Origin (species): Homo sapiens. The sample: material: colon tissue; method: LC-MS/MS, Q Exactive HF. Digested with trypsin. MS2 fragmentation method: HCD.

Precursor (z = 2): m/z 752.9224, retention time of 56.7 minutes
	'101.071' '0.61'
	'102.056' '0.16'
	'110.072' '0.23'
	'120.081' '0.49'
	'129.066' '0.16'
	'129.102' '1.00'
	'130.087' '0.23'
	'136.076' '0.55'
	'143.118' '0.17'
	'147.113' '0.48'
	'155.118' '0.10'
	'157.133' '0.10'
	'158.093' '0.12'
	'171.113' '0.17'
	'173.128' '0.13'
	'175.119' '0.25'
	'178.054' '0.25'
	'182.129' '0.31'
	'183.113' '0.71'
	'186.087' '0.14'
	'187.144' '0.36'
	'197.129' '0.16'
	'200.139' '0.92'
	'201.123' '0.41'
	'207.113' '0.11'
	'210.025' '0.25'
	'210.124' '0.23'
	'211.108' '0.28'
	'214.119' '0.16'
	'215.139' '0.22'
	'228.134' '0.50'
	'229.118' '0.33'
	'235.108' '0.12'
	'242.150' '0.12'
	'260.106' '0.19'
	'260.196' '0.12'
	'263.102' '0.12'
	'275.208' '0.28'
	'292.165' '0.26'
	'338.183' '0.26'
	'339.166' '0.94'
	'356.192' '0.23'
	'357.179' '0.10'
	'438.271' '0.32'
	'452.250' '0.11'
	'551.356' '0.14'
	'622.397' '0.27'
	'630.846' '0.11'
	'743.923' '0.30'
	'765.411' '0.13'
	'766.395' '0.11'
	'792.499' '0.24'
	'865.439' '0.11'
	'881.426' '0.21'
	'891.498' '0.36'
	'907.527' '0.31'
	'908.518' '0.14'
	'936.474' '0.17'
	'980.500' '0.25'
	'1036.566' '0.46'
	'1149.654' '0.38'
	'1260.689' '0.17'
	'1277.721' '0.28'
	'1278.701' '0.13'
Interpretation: QVQLEDAVALYKK
Match probability: 0.99
Next best: none
Mods: none
Formula: C68H113N17O21
Precursor mass error: +0.4 ppm
Source protein: Ras-related protein Rab-20 (RAB20, Q9NX57)
Taxon: Homo sapiens
Precursor neutral mass: 1503.830 Da
Stretches of unproven order: Q1-V2, A7-V8
Fragment matches: 101.071 is a(1); 102.056 is Imm-E; 129.102 is y(1)-H2O; 130.087 is y(1)-NH3; 136.076 is Imm-Y; 143.118 is internal-AV-CO; 147.113 is y(1); 171.113 is internal-AV; 200.139 is a(2); 210.124 is b(2)-H2O; 211.108 is b(2)-NH3; 228.134 is b(2); 242.150 is internal-QL; 275.208 is y(2); 292.165 is internal-YK; 338.183 is b(3)-H2O; 339.166 is b(3)-NH3; 356.192 is b(3); 357.179 is internal-DAVA; 438.271 is y(3); 452.250 is b(4)-NH3; 551.356 is y(4); 622.397 is y(5); 630.846 is y(11)-NH3^2+; 743.923 is p-H2O^2+; 792.499 is y(7); 865.439 is b(8)-H2O; 907.527 is y(8); 936.474 is b(9)-H2O; 1036.566 is y(9); 1149.654 is y(10); 1260.689 is y(11)-NH3; 1277.721 is y(11)